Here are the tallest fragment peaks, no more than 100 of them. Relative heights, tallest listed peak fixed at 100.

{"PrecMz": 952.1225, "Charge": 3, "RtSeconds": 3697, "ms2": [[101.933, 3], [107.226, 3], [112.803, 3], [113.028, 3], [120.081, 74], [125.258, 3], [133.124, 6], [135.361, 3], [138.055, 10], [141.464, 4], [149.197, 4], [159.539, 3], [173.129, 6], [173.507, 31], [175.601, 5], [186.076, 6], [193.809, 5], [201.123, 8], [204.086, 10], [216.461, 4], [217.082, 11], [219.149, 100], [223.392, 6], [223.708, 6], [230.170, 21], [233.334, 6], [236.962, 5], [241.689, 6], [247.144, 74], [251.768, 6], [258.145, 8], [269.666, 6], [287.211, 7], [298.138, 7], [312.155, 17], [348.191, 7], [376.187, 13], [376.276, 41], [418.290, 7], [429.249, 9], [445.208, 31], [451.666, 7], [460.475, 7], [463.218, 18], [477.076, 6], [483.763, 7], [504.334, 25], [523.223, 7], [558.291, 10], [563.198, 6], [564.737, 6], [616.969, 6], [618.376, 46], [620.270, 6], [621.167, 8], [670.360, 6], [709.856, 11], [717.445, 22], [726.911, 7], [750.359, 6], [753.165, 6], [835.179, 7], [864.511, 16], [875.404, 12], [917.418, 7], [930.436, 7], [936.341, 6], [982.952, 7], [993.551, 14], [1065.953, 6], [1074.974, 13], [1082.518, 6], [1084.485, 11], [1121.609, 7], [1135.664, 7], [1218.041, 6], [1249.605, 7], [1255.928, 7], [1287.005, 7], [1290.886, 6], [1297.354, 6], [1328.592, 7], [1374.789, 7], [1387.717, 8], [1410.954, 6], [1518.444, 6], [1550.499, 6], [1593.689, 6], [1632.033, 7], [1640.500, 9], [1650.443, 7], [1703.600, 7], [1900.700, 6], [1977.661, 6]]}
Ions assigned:
| m/z | ion |
|---|---|
| 376.276 | y1 |
| 504.334 | y2 |
| 618.376 | y3 |
| 717.445 | y4 |
| 864.511 | y5 |
| 993.551 | y6 |
| 1121.609 | y7 |
| 709.856 | y9++ |
| 875.404 | y12++ |
| 982.952 | y14++ |
| 247.144 | b2 |
| 376.187 | b3 |
| 463.218 | b4 |
| 917.418 | y13-NH3++ |
| 1074.974 | y16-NH3++ |
| 445.208 | b4-H2O |
| 558.291 | b5-H2O |
| 219.149 | a2 |
| 348.191 | a3 |
| 173.129 | internal SI-CO |
| 201.123 | internal SI |
| 217.082 | internal ES |
| 120.081 | Imm-F |
| 230.170 | cleaved tag |
Suggested sequence: FVESILSNNTTDDHC[Carbamidomethyl]QEFVNQK[TMT6plex] - 99%
Modifications: carbamidomethylation on C15 and a TMT 6/10/11-plex tag on K22 | Molecular formula: C119[13C]4H189N32[15N]O43S | Share of listed intensity explained: 56% | Bonds covered: 13 of 21 | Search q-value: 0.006 | Organism: Homo sapiens

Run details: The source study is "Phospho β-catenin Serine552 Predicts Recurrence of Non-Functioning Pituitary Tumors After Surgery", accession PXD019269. Sample organism: Homo sapiens. SDS lysis of frozen tumour tissue, pooling per subgroup, trypsin digestion, TMT 4-plex labelling, basic pH RP fractionation into 12 fractions, TiO2 phosphopeptide enrichment; nanoLC-MS/MS on Orbitrap Fusion/Velos, HCD, data-dependent. Sample conditions: material: pituitary tumour tissue; clinical group: non-functioning pituitary tumour; extract: TiO2 phosphopeptide enrichment; tmt channels: non-invasive/non-recurrent (126), invasive (127, 129), recurrent (130); fraction: bRPLC fraction 3. Proteins were subjected to digestion with trypsin. Method used for fragmentation: HCD.